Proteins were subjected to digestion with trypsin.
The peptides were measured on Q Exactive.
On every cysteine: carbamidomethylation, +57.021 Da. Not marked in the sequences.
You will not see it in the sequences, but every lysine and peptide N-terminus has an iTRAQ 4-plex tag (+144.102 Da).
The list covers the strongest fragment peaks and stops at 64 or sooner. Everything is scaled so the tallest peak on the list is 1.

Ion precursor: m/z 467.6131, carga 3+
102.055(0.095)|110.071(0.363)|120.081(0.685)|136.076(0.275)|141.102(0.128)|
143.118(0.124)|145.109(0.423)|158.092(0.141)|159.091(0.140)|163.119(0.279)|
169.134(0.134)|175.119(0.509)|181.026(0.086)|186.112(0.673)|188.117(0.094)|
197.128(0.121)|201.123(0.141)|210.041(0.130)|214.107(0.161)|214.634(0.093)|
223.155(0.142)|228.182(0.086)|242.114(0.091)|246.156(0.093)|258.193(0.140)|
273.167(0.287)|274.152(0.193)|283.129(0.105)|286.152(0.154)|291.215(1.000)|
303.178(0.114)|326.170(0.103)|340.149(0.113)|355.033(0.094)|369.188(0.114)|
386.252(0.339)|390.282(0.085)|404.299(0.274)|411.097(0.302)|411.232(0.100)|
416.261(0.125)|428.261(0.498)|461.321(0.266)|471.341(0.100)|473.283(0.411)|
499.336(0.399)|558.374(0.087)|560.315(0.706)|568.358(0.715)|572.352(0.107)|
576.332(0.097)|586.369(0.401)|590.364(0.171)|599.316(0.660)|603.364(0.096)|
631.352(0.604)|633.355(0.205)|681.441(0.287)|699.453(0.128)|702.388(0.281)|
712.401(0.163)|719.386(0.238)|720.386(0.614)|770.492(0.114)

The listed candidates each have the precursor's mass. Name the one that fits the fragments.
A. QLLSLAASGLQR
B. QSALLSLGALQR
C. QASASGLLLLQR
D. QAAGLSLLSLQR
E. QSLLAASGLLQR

Selected: A, QLLSLAASGLQR. Totals of matched b and y ions: 13 for A, 4 for B, 4 for C, 4 for D and 6 for E.

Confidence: 0.90
Interpreted peaks:
  568.358 b4-18
  560.315 y5
  631.352 y6
  175.119 y1
  145.109 cleaved tag
  473.283 y4
  586.369 b4
  499.336 b3
  386.252 b2
  273.167 b1
  681.441 b5-18
  702.388 y7
  286.152 y2-17
  158.092 y1-17
  699.453 b5
  416.261 y3
  303.178 y2
  770.492 b6
  471.341 a3
  558.374 a4